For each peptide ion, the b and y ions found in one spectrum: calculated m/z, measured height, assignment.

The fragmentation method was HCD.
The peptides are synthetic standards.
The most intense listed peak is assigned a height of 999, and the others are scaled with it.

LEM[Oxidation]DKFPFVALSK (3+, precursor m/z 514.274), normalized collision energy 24
147.113	30	y1
234.145	90	y2
243.134	300	b2
259.171	40	y5++
347.229	70	y3
381.231	699	y7++
390.169	40	b3
390.683	90	b6++
418.266	280	y4
439.210	170	b7++
454.766	80	y8++
505.196	40	b4
512.744	100	b8++
517.334	370	y5
518.813	30	y9++
562.278	60	b9++
576.327	90	y10++
597.797	40	b10++
633.291	110	b5
649.844	999	y11++
664.403	230	y6
714.366	470	y12++
761.456	370	y7
780.360	220	b6
908.524	50	y8
1024.481	60	b8

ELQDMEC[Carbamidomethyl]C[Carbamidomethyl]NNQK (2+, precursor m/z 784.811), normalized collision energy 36
147.113	160	y1
243.134	160	b2
275.171	110	y2
371.193	100	b3
389.214	370	y3
503.257	400	y4
663.288	450	y5
823.319	999	y6
952.361	639	y7
1066.364	100	b8
1083.402	370	y8
1198.429	460	y9
1326.487	30	y10

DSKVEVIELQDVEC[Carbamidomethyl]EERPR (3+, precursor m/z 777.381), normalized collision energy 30
214.640	30	y3++
272.172	40	y2
279.161	20	y4++
331.161	100	b3
428.273	30	y3
430.230	170	b4
537.753	110	y8++
559.272	70	b5
658.341	50	b6
715.838	90	y11++
780.360	160	y12++
836.902	390	y13++
886.436	350	y14++
950.957	999	y15++
1000.491	799	y16++
1064.539	40	y17++
1074.500	30	y8

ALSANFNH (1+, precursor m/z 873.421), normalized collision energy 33
156.077	999	y1
185.128	200	b2
270.120	979	y2
272.160	220	b3
343.198	70	b4
417.188	500	y3
457.241	140	b5
531.231	310	y4
602.268	210	y5
604.309	310	b6
689.300	290	y6

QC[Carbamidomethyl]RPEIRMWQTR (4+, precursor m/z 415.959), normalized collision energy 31
175.119	549	y1
276.167	599	y2
404.225	809	y3
406.213	100	y9+++
439.227	250	y6++
458.247	380	y10+++
495.769	999	y7++
511.591	579	y11+++
536.263	110	b8++
560.290	370	y8++
590.305	170	y4
608.816	619	y9++
629.303	180	b9++
721.345	170	y5
784.377	30	b6

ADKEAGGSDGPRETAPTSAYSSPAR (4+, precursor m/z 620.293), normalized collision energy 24
340.672	180	y6++
343.209	170	y3
376.190	20	y7++
419.706	30	y8++
430.241	350	y4
444.209	10	b4
515.246	10	b5
517.273	999	y5
518.757	60	y10++
547.589	50	b17+++
571.265	80	b12++
600.278	50	b19+++
680.336	689	y6
683.643	40	b21+++
686.310	50	b14++
721.829	919	b15++
751.373	130	y7
820.879	230	b17++
831.348	40	b9
838.405	150	y8
864.395	280	b18++
899.914	699	b19++
939.453	30	y9
981.445	50	b20++

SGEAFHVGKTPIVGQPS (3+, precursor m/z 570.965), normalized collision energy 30
106.050	10	y1
145.061	70	b2
203.103	999	y2
274.103	50	b3
345.140	50	b4
492.209	10	b5
507.754	40	b10++
556.280	30	b11++
612.822	60	b12++
629.268	70	b6
662.356	60	b13++
690.867	40	b14++
728.336	110	b7
754.896	170	b15++
785.358	30	b8
913.453	30	b9
1014.500	20	b10